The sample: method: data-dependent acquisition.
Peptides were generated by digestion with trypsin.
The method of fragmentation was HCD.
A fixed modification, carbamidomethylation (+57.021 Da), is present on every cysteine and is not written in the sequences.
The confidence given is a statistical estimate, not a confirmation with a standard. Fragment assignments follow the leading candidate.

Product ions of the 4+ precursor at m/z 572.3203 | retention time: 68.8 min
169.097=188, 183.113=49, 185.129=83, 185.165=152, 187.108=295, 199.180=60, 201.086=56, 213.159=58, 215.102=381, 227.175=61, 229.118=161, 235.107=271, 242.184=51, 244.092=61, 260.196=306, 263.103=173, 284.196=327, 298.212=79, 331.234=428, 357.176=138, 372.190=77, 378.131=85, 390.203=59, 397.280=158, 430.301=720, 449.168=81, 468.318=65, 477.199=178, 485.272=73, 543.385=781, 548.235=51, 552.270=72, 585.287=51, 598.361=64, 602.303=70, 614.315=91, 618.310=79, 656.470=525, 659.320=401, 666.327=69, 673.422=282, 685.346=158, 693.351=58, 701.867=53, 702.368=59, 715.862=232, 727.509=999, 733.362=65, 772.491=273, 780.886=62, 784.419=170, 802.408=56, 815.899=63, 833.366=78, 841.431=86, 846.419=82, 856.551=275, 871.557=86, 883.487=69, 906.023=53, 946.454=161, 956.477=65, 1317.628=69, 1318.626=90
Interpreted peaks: y7 = 727.509 | y5 = 543.385 | y4 = 430.301 | y6 = 656.470 | y3 = 331.234 | b11^2 = 659.320 | b2 = 215.102 | internal K[+42.0106]L = 284.196 | y2 = 260.196 | a2 = 187.108 | y8 = 856.551 | internal DF-28 = 235.107 | b12^2 = 715.862 | b4 = 477.199 | internal DF = 263.103 | b8 = 946.454 | internal ALLV = 397.280 | internal LV-28 = 185.165 | internal ADK[+42.0106] = 357.176 | b11 iso1 = 1318.626 | internal DFD = 378.131 | internal AL = 185.129 | internal DFDA = 449.168 | internal ALL = 298.212 | b7 = 833.366 | internal KEN = 372.190 | internal LKEN = 485.272 | b10^2 = 602.303 | b11 = 1317.628 | b14^2 = 815.899 | internal EN = 244.092 | internal LL = 227.175 | internal LL-28 = 199.180 | internal LV = 213.159 | internal EA = 201.086 | b5 = 548.235 | y2-18 = 242.184
Likeliest peptide: VDFDADK[+42.0106]LKENLEALLVALK
Confidence: 0.60
Observed mass: 2285.252 Da